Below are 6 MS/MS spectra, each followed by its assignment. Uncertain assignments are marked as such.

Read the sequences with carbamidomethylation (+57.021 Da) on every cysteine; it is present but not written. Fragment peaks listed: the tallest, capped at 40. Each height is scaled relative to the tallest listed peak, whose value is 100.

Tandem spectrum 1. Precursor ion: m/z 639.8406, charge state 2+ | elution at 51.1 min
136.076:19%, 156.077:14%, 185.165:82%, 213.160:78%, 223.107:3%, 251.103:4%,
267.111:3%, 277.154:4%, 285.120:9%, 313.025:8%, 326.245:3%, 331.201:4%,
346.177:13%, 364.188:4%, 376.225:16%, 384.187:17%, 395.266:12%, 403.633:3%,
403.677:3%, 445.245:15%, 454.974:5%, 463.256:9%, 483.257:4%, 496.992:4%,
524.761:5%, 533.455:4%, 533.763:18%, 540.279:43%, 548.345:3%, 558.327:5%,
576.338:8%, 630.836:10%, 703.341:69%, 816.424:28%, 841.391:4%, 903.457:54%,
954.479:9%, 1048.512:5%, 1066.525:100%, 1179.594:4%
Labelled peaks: imm. Y (136.08), y1 (156.08), a2 (185.17), b2 (213.16), int(YS-28) (223.11), int(YS) (251.10), y2-18 (267.11), int(LY) (277.15), y2 (285.12), int(LYS-18) (346.18), int(LYS) (364.19), b3 (376.23), y3 (384.19), b4-18 (445.25), b4 (463.26), y4 (483.26), y9-18^2 (524.76), y9^2 (533.76), y5 (540.28), a5 (548.35), b5-18 (558.33), b5 (576.34), precursor-18^2 (630.84), y6 (703.34), y7 (816.42), y8 (903.46), y9-18 (1048.51), y9 (1066.53), y10 (1179.59)
Best hit: VLYSLYGVVEH, 99%
Formula: C61H91N13O17
Residues the ladder does not order: none

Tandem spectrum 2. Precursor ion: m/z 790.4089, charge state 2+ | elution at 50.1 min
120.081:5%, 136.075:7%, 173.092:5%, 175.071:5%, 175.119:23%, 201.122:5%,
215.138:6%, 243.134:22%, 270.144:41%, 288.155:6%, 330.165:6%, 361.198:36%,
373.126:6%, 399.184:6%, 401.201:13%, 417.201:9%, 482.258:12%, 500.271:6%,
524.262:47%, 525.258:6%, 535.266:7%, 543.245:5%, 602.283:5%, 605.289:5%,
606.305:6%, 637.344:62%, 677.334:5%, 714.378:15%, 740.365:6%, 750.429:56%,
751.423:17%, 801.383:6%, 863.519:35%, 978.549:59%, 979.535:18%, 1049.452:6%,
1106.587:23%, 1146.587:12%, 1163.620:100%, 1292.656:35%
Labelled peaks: imm. Y (136.08), b2 (175.07), y1 (175.12), int(SL) (201.12), int(LE-28) (215.14), int(LE) (243.13), b3-18 (270.14), b3 (288.16), int(SLE) (330.17), y2 (361.20), b4-18 (399.18), b4 (417.20), y3 (524.26), b6 (602.28), y4 (637.34), y5 (750.43), y6 (863.52), y7 (978.55), y8 (1106.59), y9-17 (1146.59), y9 (1163.62), y10 (1292.66)
Best hit: SSLEGQDIILYWR, 99%
Formula: C72H110N18O22
Residues the ladder does not order: none

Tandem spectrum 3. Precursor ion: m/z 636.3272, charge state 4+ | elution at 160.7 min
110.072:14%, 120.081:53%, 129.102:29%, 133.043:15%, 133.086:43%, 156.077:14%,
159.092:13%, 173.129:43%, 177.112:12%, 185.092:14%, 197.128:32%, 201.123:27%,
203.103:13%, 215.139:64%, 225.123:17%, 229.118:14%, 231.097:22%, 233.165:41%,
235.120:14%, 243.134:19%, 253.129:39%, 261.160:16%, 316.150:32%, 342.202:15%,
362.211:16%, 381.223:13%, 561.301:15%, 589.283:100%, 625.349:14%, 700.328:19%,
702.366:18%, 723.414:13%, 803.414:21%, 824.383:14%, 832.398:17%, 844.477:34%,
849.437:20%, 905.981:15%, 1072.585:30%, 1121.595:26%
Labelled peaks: imm. H (110.07), imm. F (120.08), y1 (156.08), imm. W (159.09), a2 (215.14), b2-18 (225.12), y2-18 (235.12), b2 (243.13), y2 (253.13), y6^2 (362.21), y3 (381.22), y10^2 (561.30), y11^2 (625.35), y6 (723.41), y14^2 (849.44), y15^2 (905.98), y10 (1121.60)
Best hit: ELASTTQ(deam)IDFWKPDSVTQIKPH, 55%; ELASTTQIDFWKPDSVTQIKPH selected as M+1, 30%
A deamidated peptide is hard to tell from a heavier isotope of the unmodified one.

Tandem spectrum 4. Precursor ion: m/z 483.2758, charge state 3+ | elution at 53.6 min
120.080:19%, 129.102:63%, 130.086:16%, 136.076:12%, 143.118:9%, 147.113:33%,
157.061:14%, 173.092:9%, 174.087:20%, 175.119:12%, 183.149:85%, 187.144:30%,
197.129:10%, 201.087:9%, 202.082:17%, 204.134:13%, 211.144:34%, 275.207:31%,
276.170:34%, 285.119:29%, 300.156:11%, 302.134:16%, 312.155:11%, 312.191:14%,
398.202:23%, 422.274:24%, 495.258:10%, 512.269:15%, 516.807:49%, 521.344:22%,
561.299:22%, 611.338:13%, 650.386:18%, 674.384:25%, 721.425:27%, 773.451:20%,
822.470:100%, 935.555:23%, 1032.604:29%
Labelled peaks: imm. F (120.08), y1-18 (129.10), y1-17 (130.09), y1 (147.11), int(TA) (173.09), a2 (174.09), int(IP-28) (183.15), int(AE) (201.09), b2 (202.08), int(IP) (211.14), y2 (275.21), int(FK) (276.17), b3-18 (285.12), int(AEV) (300.16), int(TAE) (302.13), int(TIP) (312.19), b4-18 (398.20), y3 (422.27), b5-18 (495.26), int(PITAE) (512.27), y9^2 (516.81), y4 (521.34), int(PITAEV) (611.34), y5 (650.39), y6 (721.43), y7 (822.47), y8 (935.56), y9 (1032.60)
Best hit: NSTIPITAEVFKK, 99%
Formula: C66H110N16O20
Residues the ladder does not order: N1-S2, T3-I4

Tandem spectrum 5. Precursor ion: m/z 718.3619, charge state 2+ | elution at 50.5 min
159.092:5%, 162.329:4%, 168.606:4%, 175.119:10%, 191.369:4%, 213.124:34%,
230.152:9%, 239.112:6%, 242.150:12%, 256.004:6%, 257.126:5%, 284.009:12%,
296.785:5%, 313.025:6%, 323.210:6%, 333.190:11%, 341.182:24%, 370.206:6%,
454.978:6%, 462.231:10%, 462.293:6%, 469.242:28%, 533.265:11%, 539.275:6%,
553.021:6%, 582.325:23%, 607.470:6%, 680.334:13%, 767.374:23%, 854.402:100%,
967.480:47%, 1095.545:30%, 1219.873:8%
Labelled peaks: y1 (175.12), b2 (213.12), int(LQ) (242.15), int(QQ) (257.13), y3 (333.19), b3 (341.18), int(LQQ) (370.21), y4 (462.23), b4 (469.24), y5 (533.27), y10-18^2 (539.28), b5 (582.33), y6 (680.33), y7 (767.37), y8 (854.40), y9 (967.48), y10 (1095.55)
Best hit: (ac)-GLQQLSSFAETGR, 99%
Formula: C61H98N18O22
Residues the ladder does not order: G1-L2, T11-G12

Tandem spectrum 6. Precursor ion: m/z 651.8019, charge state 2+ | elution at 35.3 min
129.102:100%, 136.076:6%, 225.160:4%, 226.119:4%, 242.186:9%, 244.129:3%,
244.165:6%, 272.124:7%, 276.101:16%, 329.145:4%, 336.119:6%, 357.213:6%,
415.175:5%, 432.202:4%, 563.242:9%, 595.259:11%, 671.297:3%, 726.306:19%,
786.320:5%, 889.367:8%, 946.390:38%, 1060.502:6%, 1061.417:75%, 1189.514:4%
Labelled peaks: imm. Y (136.08), b2-17 (225.16), b2 (242.19), int(KD) (244.13), y2 (276.10), int(DGY) (336.12), b3 (357.21), y3-17 (415.18), y3 (432.20), y4 (563.24), y9^2 (595.26), y5 (726.31), y6 (889.37), y7 (946.39), y8 (1061.42), y9 (1189.51)
Best hit: LKDGYYMRPC, 99%
Formula: C57H87N15O16S2
Residues the ladder does not order: P9-C10

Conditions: Species: Homo sapiens. Fragment ions were generated by HCD.